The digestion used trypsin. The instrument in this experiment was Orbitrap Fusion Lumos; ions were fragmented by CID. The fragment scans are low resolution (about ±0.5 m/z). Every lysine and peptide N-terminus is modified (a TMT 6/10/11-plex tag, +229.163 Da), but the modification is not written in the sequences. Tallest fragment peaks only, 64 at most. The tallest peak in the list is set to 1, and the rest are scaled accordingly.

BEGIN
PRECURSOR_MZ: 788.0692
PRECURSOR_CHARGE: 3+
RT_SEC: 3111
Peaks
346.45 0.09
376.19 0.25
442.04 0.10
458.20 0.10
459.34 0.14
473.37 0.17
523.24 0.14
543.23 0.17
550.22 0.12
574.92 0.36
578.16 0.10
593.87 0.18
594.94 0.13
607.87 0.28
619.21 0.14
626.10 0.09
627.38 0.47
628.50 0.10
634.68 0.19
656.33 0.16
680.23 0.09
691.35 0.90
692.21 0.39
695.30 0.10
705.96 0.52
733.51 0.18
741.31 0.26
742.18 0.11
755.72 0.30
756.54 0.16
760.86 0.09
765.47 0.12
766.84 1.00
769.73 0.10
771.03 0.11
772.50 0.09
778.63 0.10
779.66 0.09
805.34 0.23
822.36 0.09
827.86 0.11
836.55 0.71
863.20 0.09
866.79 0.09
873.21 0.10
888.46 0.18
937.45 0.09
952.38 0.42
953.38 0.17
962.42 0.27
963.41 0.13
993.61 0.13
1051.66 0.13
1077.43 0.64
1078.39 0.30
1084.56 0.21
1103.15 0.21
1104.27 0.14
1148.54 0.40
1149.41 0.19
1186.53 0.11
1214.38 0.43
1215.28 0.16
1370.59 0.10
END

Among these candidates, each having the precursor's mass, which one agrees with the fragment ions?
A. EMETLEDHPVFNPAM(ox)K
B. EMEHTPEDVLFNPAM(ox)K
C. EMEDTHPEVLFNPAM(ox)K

A.

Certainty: high
Ion assignments: y1 376.19, y2 523.24, y8^2+ 574.92, b8^2+ 607.87, b3 619.21, b9^2+ 656.33, y4 691.35, y4 isotope 692.21, b10^2+ 705.96, y11^2+ 765.47, y5 805.34, y12^2+ 822.36, b12^2+ 836.55, y6 952.38, y6 isotope 953.38, b6 962.42, b6 isotope 963.41, b7 1077.43, b7 isotope 1078.39, y8 1148.54, y8 isotope 1149.41, b8 1214.38, b8 isotope 1215.28